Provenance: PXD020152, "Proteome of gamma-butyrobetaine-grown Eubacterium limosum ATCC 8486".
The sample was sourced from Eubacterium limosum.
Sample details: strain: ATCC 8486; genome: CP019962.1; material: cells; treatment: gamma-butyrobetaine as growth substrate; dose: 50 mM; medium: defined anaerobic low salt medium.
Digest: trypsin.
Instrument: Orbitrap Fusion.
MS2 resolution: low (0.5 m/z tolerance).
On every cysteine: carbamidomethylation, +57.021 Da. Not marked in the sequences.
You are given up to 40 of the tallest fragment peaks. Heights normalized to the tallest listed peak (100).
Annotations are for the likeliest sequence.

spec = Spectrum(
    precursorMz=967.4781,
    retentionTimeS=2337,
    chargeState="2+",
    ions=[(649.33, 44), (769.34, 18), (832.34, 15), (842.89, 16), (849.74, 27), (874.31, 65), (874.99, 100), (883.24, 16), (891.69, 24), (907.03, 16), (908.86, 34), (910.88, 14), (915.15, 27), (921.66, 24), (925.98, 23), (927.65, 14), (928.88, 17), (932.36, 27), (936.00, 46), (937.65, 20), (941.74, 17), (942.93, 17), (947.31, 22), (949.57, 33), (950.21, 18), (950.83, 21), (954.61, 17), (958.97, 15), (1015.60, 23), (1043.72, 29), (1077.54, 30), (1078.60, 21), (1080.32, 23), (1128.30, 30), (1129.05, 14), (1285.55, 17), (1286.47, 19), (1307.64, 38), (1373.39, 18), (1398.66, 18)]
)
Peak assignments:
y5 649.33
y9 1077.54
y11 1307.64
y15++ 874.31
b12 1285.55
b13 1398.66
y9 M+1 1078.60
Best match: VSPDDIETDAEILLM[Oxidation]TR 0.90
Chemical formula: C81H136N20O32S
Calculated monoisotopic mass: 1932.9350 Da
Mass error: +3.4 ppm
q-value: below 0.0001
Protein match: Fructose-1,6-bisphosphatase class 3 (fbp, A0AAC9W1U4)
Residues: 297-313
Order not fixed by the main ion series: V1-S2, P3-I6, E7-T8, D9-I12, L14-R17